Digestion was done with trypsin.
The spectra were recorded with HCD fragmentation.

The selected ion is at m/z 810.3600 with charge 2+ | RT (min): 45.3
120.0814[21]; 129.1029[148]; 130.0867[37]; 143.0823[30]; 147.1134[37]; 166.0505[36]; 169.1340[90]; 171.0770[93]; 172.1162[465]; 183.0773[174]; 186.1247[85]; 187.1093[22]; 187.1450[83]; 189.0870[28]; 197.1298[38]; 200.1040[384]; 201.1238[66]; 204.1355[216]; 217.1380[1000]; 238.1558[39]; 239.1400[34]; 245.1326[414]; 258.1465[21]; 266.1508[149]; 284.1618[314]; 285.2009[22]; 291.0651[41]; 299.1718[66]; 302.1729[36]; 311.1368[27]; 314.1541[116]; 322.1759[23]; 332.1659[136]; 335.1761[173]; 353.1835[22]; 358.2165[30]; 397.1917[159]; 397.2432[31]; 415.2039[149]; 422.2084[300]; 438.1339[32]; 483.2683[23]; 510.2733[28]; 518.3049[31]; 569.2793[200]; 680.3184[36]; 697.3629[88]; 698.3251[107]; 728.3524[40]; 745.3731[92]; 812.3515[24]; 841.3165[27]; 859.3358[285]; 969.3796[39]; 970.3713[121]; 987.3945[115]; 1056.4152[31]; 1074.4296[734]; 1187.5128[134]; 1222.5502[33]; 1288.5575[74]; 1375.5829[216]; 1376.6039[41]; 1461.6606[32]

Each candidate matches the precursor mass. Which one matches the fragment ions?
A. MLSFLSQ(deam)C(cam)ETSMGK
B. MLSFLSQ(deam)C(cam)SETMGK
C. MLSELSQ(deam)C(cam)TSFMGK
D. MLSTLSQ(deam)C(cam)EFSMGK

Candidate D, MLSTLSQ(deam)C(cam)EFSMGK. b and y ions with a match: 8 for A, 7 for B, 8 for C and 13 for D.

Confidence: 99%
Peak annotations: 217.1380 (a2); 1074.4296 (y9); 245.1326 (b2); 284.1618 (int(LST-H2O)); 422.2084 (y4); 1375.5829 (y12); 204.1355 (y2); 569.2793 (y5); 335.1761 (y3); 415.2039 (b4-H2O); 129.1029 (y1-H2O); 332.1659 (b3); 1187.5128 (y10); 970.3713 (y8-NH3); 314.1541 (b3-H2O); 987.3945 (y8); 698.3251 (y6); 171.0770 (int(ST-H2O)); 186.1247 (y2-H2O); 1288.5575 (y11); 201.1238 (int(LS)); 969.3796 (y8-H2O); 130.0867 (y1-NH3); 147.1134 (y1); 302.1729 (int(LST)); 1056.4152 (y9-H2O); 189.0870 (int(ST)); 187.1093 (y2-NH3); 120.0814 (imm F)